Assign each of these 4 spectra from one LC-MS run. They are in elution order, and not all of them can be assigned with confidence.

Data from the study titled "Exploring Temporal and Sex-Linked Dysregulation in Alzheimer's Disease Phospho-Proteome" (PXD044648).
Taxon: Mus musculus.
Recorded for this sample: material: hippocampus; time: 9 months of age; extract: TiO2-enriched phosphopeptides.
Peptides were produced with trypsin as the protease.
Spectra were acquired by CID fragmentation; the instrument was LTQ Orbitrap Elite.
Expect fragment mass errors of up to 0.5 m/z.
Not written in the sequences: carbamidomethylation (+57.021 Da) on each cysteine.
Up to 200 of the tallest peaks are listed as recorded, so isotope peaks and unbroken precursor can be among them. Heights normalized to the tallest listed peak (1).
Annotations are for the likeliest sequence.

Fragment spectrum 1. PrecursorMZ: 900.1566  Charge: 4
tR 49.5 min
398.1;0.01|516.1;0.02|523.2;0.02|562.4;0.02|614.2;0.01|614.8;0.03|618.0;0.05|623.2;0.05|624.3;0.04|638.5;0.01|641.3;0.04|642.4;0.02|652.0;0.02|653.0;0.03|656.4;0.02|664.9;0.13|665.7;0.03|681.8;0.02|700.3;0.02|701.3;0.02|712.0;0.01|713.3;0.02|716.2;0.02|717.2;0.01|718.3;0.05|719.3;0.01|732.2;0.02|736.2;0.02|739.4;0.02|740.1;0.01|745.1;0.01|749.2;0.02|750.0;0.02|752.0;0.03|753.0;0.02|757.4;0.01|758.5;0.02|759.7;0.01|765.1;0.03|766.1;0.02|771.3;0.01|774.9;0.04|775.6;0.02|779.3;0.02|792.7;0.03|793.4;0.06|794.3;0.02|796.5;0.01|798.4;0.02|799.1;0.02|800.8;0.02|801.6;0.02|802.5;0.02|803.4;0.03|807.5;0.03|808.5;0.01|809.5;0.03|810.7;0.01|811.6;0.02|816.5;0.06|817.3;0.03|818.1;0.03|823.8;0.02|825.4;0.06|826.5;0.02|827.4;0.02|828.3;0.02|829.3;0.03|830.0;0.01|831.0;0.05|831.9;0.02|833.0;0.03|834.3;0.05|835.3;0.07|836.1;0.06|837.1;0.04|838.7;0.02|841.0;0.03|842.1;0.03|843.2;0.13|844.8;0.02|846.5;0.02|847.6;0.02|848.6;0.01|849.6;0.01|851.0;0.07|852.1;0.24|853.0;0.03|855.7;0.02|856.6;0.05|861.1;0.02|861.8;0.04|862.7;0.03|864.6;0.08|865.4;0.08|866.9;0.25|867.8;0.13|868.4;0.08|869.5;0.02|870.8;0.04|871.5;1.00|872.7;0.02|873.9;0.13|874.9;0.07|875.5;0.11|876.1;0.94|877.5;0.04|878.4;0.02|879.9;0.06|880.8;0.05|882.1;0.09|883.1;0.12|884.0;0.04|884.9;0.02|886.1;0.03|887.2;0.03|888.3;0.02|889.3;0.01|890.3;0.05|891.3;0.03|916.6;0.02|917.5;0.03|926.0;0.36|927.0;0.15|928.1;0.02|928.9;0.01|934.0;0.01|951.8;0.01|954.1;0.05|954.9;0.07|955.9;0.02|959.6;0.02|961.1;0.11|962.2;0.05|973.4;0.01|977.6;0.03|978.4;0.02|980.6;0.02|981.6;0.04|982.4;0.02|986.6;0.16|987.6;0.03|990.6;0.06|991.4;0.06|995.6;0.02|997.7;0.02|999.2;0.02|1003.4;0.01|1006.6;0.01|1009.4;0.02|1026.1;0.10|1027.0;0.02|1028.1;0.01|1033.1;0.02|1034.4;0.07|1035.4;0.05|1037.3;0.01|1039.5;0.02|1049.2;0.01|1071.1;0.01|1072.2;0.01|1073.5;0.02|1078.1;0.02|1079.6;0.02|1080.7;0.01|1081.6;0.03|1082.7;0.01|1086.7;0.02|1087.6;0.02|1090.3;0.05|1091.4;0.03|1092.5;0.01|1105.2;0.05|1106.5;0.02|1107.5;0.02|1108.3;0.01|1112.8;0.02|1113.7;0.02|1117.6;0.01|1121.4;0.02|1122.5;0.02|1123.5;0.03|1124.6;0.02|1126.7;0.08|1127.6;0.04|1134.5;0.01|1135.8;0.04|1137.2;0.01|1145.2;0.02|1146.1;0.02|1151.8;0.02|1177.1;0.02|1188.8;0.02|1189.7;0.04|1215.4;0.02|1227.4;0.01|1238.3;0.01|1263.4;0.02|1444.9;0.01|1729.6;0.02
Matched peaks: y6 = 718.3; y8 = 890.3; y12++ = 664.9; y17++ = 877.5; y18++ = 926.0; y19++ = 990.6; y20++ = 1026.1; y27+++ = 986.6; b5 = 641.3; b9 = 1123.5; b14-H3PO4++ = 825.4; b14-H2O++ = 865.4; b20-H2O++ = 1126.7; b15-H3PO4++ or b23-H2O+++ = 873.9; b26+++ or y9 = 961.1; prec-H3PO4++++ = 876.1; b5 M+1 = 642.4; y6 M+1 = 719.3; y8 M+1 = 891.3; b9 M+1 = 1124.6
Interpretation: EELLRPQEKS(+79.97)EQAEPPAAADTHEAGDQNEAEK [0.99]
Modifications: phosphorylation on S10
Calculated mass: 3596.5904 Da
Error: +1.9 ppm
Share of listed intensity explained: 27%

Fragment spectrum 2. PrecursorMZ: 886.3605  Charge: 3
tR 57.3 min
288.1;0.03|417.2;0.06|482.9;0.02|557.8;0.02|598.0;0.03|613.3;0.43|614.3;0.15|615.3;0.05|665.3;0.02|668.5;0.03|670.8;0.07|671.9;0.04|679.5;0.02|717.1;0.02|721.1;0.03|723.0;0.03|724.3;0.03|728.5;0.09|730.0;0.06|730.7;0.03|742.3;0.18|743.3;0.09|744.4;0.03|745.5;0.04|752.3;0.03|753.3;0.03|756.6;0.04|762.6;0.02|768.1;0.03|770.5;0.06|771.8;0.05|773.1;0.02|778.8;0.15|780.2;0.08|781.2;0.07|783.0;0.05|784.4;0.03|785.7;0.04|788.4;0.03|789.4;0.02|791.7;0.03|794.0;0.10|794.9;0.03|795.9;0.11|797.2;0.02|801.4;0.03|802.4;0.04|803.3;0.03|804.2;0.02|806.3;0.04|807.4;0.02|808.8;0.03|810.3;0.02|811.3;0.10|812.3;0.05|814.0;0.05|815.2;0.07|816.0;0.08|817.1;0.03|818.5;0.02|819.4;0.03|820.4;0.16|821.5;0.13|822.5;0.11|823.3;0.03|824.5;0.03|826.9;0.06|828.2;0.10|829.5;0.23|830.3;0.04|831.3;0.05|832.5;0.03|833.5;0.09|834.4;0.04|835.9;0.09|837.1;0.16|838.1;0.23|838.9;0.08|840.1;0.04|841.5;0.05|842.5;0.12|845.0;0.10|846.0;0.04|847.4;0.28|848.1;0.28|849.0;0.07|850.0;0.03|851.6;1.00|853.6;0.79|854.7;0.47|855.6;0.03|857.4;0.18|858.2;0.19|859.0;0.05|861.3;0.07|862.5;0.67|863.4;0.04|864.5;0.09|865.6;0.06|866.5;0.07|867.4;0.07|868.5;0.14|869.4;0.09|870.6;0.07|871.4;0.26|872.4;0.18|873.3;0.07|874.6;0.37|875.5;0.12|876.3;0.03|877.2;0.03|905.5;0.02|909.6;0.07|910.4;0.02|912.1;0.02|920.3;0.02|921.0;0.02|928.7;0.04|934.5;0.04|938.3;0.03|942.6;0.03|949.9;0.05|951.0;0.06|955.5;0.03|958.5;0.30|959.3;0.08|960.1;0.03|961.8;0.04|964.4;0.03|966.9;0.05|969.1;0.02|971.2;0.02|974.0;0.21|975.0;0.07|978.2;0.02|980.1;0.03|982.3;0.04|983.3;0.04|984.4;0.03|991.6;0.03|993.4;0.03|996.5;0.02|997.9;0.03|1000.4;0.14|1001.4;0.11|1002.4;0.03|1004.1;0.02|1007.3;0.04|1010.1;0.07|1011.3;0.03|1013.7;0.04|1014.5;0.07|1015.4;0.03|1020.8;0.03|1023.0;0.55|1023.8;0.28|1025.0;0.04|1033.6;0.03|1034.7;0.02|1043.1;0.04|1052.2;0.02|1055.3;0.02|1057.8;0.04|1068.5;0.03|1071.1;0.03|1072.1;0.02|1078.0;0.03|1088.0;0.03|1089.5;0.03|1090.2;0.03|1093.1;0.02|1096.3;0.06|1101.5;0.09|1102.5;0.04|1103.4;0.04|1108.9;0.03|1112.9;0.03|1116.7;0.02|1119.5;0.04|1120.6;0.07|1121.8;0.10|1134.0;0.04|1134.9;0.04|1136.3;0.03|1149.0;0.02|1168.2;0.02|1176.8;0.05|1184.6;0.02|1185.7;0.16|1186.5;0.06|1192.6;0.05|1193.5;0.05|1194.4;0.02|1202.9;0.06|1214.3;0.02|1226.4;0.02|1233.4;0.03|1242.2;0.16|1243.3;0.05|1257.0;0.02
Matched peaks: y3 = 417.2; y5 = 613.3; y6 = 742.3; y7 = 871.4; y8 = 1000.4; y9 = 1101.5; b8 = 1096.3; b11++ = 728.5; b12++ = 778.8; b13++ = 829.5; b15++ = 958.5; b16++ = 1023.0; b19++ = 1185.7; b20++ = 1242.2; b13-H3PO4++ = 780.2; b13-H2O++ = 820.4; b14-H3PO4++ = 845.0; b16-H3PO4++ = 974.0; prec-H3PO4+++ = 853.6; y5 M+1 = 614.3; y6 M+1 = 743.3; y7 M+1 = 872.4; y8 M+1 = 1001.4; y9 M+1 = 1102.5
Interpretation: YHHVNS(+79.97)YDEDDTTEEEPVEIR [0.90]
Modifications: phosphorylation on S6
Calculated mass: 2656.0603 Da
Error: -0.2 ppm
Share of listed intensity explained: 30%
Protein's organism: Mus musculus

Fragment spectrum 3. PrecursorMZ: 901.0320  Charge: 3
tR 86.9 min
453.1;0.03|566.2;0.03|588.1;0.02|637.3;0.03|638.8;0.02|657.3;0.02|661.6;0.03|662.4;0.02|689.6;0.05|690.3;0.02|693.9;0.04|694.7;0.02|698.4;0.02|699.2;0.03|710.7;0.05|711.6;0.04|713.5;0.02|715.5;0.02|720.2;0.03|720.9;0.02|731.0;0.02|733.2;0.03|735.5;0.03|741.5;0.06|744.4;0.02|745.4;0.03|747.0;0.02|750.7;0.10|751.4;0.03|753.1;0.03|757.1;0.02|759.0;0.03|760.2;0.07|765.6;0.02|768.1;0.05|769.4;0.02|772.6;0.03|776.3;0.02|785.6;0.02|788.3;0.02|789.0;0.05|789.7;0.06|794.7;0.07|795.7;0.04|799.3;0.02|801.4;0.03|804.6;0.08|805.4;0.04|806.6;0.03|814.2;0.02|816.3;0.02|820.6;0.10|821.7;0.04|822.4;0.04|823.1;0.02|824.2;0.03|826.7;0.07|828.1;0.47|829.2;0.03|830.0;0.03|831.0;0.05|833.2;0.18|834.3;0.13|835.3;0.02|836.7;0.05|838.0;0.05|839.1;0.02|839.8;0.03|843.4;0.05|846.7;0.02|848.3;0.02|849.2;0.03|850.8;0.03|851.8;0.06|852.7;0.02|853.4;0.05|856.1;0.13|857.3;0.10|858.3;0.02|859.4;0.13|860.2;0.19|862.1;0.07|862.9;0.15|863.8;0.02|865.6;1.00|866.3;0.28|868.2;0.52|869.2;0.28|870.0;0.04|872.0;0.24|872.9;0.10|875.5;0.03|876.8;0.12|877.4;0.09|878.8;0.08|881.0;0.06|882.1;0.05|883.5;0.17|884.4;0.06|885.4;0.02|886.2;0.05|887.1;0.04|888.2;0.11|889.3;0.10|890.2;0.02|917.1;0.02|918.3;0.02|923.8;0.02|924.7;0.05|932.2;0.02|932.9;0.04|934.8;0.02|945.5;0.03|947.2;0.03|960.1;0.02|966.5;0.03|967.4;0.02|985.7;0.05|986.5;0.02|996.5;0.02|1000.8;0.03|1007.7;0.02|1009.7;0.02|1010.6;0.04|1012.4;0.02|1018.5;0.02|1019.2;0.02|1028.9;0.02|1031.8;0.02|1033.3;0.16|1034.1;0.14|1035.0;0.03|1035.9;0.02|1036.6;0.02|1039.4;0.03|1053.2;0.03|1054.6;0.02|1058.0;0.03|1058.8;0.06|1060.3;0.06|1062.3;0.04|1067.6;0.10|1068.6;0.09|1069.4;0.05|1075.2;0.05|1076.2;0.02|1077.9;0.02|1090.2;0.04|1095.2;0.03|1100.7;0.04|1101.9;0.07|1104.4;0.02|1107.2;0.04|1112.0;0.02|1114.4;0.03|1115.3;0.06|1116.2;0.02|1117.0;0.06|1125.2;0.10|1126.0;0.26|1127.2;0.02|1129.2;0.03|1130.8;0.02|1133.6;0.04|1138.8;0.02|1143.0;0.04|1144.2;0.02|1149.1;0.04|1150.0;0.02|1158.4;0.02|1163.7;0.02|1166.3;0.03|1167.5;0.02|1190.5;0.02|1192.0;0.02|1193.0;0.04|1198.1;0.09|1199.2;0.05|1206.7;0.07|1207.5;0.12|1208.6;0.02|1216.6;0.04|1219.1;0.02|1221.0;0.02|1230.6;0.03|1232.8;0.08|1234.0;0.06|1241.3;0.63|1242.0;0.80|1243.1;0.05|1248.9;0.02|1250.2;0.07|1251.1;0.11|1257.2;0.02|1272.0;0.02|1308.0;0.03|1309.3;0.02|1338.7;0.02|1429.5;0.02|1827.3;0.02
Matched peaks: b16-H2O++ = 877.4; b22-H2O++ = 1241.3; prec-H3PO4+++ = 868.2
Interpretation: DKEETEGNESSEATS(+79.97)PVNAIYS(+79.97)LA [0.15] / DKEETEGNES(+79.97)SEATS(+79.97)PVNAIYSLA [0.10] / DKEET(+79.97)EGNESSEATS(+79.97)PVNAIYSLA [0.10] / DKEETEGNESS(+79.97)EATS(+79.97)PVNAIYSLA [0.10]

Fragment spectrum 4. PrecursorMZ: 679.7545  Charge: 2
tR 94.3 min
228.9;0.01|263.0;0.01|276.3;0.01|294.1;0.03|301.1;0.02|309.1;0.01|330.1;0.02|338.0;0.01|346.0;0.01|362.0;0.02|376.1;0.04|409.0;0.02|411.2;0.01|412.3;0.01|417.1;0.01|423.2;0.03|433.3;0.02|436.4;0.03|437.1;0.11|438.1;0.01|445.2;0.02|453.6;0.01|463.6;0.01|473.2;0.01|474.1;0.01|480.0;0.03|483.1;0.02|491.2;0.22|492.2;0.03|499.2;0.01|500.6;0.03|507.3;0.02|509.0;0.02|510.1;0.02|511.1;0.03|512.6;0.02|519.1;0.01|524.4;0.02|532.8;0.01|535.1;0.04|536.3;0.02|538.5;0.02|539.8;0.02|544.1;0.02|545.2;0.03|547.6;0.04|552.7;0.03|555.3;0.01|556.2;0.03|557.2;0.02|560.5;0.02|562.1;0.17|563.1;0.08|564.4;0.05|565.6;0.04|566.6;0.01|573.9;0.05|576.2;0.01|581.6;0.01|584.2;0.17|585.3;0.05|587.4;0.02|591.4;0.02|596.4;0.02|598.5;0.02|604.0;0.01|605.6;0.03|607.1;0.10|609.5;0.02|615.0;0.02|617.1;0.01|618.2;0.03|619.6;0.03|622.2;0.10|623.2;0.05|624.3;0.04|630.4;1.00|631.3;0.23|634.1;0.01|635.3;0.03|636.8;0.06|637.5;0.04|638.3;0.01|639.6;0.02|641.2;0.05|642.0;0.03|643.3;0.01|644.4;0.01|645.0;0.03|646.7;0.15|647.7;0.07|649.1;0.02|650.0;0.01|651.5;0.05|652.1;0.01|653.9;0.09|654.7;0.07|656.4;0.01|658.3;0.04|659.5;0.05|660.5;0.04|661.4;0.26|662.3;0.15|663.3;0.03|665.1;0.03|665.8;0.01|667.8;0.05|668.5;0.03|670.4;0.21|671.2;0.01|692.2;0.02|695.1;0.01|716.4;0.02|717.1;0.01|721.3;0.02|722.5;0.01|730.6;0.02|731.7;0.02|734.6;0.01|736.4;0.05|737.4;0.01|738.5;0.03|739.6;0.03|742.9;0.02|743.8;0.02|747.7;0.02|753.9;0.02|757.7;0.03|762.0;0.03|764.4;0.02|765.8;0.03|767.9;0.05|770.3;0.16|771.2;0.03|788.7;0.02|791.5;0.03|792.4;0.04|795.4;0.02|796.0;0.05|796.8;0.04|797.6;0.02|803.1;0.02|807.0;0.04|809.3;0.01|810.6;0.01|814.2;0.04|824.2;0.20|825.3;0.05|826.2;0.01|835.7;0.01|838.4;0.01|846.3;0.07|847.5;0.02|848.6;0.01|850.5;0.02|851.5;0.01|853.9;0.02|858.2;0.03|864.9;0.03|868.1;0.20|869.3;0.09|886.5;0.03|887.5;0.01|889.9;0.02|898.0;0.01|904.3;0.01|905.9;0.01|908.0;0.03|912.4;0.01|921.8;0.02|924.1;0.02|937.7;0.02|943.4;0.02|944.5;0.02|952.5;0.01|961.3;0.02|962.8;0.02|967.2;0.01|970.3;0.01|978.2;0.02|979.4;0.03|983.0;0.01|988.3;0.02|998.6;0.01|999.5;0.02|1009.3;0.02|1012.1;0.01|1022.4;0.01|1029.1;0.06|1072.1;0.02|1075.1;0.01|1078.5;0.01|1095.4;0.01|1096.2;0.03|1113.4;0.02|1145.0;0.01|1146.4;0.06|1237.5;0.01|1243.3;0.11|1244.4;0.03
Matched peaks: y3 = 376.1; y4 = 491.2; y7 = 824.2; b4 = 535.1; b7 = 868.1; b9 = 1096.2; b10 = 1243.3; b4-H3PO4 = 437.1; b5-H3PO4 = 584.2; b6-H3PO4 = 641.2; b7-H3PO4 = 770.3; prec-H3PO4++ = 630.4; prec-H2O++ = 670.4; b4-H3PO4 M+1 = 438.1; y4 M+1 = 492.2; b4 M+1 = 536.3; b5-H3PO4 M+1 = 585.3; b7-H3PO4 M+1 = 771.2; y7 M+1 = 825.3; b7 M+1 = 869.3; b10 M+1 = 1244.4
Interpretation: GFS(+79.97)YFGEDLM(+15.99)P [0.98]
Modifications: phosphorylation on S3 and oxidation on M10
Calculated mass: 1357.4938 Da
Error: +0.5 ppm
Share of listed intensity explained: 35%
Protein's organism: Mus musculus